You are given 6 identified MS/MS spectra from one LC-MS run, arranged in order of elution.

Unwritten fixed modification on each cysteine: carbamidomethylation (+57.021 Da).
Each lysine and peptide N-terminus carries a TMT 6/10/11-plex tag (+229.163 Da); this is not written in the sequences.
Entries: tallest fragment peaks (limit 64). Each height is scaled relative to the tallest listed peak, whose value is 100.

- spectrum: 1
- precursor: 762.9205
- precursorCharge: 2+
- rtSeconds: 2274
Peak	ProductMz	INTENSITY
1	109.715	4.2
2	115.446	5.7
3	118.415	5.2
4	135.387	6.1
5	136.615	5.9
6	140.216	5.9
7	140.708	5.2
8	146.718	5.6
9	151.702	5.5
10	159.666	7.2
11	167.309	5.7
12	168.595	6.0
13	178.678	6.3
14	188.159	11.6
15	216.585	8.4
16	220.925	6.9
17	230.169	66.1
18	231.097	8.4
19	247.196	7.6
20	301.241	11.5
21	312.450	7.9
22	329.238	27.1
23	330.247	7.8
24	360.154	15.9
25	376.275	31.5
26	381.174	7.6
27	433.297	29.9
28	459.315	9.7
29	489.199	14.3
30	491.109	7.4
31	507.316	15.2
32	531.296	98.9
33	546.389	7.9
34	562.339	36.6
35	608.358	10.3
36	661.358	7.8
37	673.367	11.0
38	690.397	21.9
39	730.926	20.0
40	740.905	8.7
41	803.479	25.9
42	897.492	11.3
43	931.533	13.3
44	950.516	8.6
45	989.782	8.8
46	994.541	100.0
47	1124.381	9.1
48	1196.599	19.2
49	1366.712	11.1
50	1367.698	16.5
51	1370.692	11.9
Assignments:
mz,ion
230.169,whole tag
301.241,a1
329.238,b1
376.275,y1
507.316,y2
531.296,b3
608.358,y3
897.492,y6
994.541,y7
1196.599,y9
Putative peptide: VSDPTTSTMK [0.99]
Molecular formula: C59[13C]8H115N13[15N]2O22S

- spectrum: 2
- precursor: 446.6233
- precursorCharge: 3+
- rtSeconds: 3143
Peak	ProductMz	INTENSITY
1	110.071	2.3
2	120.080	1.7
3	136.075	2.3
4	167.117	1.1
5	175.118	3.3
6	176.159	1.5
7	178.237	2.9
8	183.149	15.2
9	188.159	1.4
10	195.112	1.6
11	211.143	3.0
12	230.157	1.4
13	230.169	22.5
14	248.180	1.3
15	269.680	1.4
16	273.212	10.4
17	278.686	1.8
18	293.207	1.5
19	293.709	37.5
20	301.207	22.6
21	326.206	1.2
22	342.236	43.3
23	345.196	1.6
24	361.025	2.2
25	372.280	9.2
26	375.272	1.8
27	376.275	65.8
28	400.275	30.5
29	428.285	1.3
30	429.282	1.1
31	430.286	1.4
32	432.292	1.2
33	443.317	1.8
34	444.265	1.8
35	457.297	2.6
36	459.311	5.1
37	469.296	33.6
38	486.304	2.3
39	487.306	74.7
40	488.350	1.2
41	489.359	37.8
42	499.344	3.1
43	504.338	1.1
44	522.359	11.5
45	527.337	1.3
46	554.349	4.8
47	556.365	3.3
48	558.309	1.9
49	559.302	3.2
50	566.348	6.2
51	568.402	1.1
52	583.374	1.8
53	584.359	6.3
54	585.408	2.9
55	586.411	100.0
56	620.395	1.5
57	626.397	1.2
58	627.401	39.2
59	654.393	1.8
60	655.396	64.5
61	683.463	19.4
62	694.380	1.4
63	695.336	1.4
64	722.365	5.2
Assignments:
mz,ion
167.117,int(PP-CO)
183.149,int(PI-CO)
195.112,int(PP)
211.143,int(PI)
230.169,whole tag
273.212,a1
293.709,y3++
301.207,b1
342.236,y4++
372.280,a2
376.275,y1
400.275,b2
459.311,a3
469.296,b3-H2O
487.306,b3
489.359,y2
556.365,a4
566.348,b4-H2O
568.402,y3-H2O
584.359,b4
586.411,y3
627.401,a5
655.396,b5
683.463,y4
Putative peptide: AVSPAPPIK [0.99]
Molecular formula: C57[13C]8H110N12[15N]2O15

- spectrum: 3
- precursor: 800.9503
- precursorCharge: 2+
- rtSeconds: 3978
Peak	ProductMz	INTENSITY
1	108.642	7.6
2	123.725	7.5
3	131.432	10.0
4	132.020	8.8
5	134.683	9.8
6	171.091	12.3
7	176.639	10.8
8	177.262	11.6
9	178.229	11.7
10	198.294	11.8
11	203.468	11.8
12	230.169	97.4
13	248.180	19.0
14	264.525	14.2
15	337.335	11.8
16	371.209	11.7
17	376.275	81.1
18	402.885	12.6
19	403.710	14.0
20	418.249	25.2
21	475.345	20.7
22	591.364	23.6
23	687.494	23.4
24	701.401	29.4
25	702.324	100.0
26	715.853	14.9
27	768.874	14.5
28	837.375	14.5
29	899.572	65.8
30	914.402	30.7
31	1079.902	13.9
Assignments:
mz,ion
230.169,whole tag
376.275,y1
475.345,y2
687.494,y4
702.324,b5
899.572,y6
914.402,b7
Putative peptide: DNAGDPDLVVK [0.90]
Molecular formula: C64[13C]8H119N15[15N]2O23

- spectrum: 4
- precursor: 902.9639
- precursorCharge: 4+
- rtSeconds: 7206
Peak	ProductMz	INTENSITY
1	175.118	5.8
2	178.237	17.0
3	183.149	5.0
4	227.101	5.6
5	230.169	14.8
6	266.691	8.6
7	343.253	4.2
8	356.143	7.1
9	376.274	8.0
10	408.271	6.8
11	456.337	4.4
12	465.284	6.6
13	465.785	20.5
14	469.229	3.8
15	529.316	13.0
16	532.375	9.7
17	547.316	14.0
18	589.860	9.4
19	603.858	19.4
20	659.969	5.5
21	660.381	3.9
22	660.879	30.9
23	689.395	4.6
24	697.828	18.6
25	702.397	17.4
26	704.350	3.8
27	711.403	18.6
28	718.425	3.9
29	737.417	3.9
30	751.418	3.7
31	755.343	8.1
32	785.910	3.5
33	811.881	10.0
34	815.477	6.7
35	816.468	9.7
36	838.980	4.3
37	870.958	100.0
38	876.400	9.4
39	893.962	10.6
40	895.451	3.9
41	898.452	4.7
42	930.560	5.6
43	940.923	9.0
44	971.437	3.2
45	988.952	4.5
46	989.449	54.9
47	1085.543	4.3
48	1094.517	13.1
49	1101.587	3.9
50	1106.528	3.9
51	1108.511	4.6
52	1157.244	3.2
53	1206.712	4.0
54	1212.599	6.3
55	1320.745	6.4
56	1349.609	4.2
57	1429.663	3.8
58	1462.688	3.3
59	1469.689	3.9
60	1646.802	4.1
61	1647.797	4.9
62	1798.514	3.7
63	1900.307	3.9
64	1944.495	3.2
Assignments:
mz,ion
175.118,y1
227.101,int(PE)
230.169,whole tag
266.691,y2++
356.143,int(PEE)
408.271,b3++
465.785,b4++
469.229,int(LPEE)
532.375,y2
547.316,b5++
603.858,b6++
659.969,y15+++
660.879,b7++
697.828,y10++
702.397,b8-H2O++
711.403,b8++
751.418,b9-NH3++
755.343,y11++
811.881,y12++
816.468,b10++
876.400,y13++
898.452,prec-H2O++++
930.560,b4
940.923,y14++
989.449,y15++
1094.517,y17++
1108.511,y7
1206.712,b6
1320.745,b7
Putative peptide: KLDDYLNTPLPEEIDANTCGDEDKR [0.98]
Molecular formula: C146[13C]12H253N36[15N]3O54S

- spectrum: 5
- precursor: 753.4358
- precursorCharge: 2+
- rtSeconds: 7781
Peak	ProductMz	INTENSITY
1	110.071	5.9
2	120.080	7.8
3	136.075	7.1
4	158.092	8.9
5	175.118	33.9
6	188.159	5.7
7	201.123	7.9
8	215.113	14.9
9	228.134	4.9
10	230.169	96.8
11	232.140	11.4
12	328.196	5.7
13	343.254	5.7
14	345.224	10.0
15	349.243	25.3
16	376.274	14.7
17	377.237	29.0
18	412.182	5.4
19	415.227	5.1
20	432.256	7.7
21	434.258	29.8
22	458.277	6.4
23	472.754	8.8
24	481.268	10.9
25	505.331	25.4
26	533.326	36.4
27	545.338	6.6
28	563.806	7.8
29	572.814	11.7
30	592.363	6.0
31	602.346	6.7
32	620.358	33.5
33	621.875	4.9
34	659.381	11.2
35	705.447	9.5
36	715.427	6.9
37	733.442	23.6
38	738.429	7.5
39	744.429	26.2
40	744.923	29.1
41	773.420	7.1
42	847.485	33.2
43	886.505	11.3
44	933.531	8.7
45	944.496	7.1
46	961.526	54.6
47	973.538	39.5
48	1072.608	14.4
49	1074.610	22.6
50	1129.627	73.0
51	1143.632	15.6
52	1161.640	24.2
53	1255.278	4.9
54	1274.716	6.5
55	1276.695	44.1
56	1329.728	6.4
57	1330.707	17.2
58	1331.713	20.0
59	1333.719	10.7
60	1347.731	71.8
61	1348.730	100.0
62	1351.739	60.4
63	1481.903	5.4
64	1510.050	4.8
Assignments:
mz,ion
120.080,immonium F
158.092,y1-NH3
175.118,y1
201.123,int(SL)
215.113,y2-NH3
228.134,int(LN)
230.169,whole tag
232.140,y2
328.196,y3-NH3
345.224,y3
349.243,a1
377.237,b1
415.227,y4-NH3
432.256,y4
434.258,b2
505.331,a3
533.326,b3
545.338,y5
592.363,a4
602.346,b4-H2O
620.358,b4
659.381,y6
705.447,a5
715.427,b5-H2O
733.442,b5
744.429,prec-H2O++
744.923,prec-NH3++
773.420,y7
847.485,b6
886.505,y8
933.531,a7
944.496,b7-NH3
961.526,b7
973.538,y9
1072.608,y10
1074.610,b8
1129.627,y11
1143.632,b9-H2O
1161.640,b9
1274.716,b10
Putative peptide: FGVSLNNLSIGR [0.99]
Molecular formula: C64[13C]4H113N18[15N]O19

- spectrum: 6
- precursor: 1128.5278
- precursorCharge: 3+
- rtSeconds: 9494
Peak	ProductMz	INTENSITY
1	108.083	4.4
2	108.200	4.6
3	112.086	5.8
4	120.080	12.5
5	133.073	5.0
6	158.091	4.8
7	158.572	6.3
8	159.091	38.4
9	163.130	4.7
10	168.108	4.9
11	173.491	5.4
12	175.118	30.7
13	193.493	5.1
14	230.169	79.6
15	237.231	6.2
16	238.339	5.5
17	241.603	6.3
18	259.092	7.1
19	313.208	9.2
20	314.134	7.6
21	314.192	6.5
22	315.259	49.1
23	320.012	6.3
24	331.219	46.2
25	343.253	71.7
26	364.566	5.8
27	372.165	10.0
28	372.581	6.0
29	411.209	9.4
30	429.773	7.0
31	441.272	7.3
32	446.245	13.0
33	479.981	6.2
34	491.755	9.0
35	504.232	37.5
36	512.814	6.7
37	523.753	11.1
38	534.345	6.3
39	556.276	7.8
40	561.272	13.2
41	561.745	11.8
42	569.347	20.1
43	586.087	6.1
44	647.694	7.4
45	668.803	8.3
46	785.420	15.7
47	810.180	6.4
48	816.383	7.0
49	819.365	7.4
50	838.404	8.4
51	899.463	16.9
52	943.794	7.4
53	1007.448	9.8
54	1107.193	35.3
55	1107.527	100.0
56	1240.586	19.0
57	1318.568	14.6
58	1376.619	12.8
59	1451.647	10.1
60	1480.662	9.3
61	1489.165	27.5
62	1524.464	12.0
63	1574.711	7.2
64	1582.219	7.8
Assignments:
mz,ion
112.086,immonium R-NH3
120.080,immonium F
158.091,y1-NH3
159.091,immonium W
175.118,y1
230.169,whole tag
259.092,int(EE)
313.208,y2-H2O
314.134,int(PES)
314.192,y2-NH3
315.259,a1
331.219,y2
343.253,b1
372.165,int(WAN)
446.245,y3
504.232,y8++
561.272,y4
561.745,y9++
569.347,b3
785.420,b5
838.404,y15++
899.463,b6
1007.448,y8
1107.193,prec-CH4SO+++
1107.527,prec-CH4SO+++ iso1
1240.586,b9-CH4SO
1318.568,y12-NH3
1451.647,b10
Putative peptide: LPESENM(+15.99)EEFWANLIGGVDMVTDDDRR [0.90]
Molecular formula: C141[13C]4H224N37[15N]O51S2

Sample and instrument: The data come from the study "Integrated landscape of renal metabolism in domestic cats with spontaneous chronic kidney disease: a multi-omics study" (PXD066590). Sample organism: Felis catus. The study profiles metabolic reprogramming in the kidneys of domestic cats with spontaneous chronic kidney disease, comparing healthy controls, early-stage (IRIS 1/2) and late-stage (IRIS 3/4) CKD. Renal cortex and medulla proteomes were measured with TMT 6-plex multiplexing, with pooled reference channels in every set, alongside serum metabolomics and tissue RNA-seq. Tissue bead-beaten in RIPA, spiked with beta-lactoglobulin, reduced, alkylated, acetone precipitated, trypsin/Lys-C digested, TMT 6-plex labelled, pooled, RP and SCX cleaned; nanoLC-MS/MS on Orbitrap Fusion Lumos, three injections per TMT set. Conditions of this sample: material: kidney cortex. Proteins were digested with trypsin. The experiment used Orbitrap Fusion Lumos as its mass spectrometer.